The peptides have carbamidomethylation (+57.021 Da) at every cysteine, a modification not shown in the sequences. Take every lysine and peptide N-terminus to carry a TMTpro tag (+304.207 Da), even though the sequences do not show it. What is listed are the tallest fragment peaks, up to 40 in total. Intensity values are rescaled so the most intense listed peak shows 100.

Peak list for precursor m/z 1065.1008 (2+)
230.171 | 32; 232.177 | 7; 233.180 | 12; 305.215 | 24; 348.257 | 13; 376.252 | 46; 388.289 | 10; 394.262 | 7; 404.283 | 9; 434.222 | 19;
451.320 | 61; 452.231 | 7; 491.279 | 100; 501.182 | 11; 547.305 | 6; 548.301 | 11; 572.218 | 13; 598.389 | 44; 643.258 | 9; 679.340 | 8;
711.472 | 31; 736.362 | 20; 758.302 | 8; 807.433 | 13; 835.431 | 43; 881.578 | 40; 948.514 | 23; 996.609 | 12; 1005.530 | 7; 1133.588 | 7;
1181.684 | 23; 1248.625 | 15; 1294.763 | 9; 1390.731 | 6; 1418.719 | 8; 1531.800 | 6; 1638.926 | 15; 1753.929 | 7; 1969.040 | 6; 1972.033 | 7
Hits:
1. AN[Deamidated]GMGVIGQDGLLFK 99%
Modified residues: deamidation on N2
Calculated monoisotopic mass: 2128.1848 Da
Mass error: +1.1 ppm
Intensity explained: 78%
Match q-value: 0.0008
From protein: Exosome complex component RRP40 (EXOSC3, Q9NQT5)
Measured neutral mass: 2128.187 Da
Residues the ladder does not order: G11-L12
What each peak is: 491.279 -> b2, 451.320 -> y1, 376.252 -> b1, 598.389 -> y2, 835.431 -> b6, 881.578 -> y5, 711.472 -> y3, 305.215 -> whole tag, 948.514 -> b7, 1181.684 -> y8, 736.362 -> b5, 1638.926 -> y13, 1248.625 -> b10, 807.433 -> a6, 348.257 -> a1, 996.609 -> y6, 548.301 -> b3, 1294.763 -> y9, 1418.719 -> b12, 679.340 -> b4, 1133.588 -> b9, 1005.530 -> b8, 1390.731 -> a12, 1531.800 -> b13

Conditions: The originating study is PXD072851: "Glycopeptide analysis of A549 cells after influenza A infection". Sample details: organism: Homo sapiens; influenza A virus; strain: A549; material: cells; fraction: F13. Digestion of the proteins employed trypsin. Note that fragmentation was by HCD.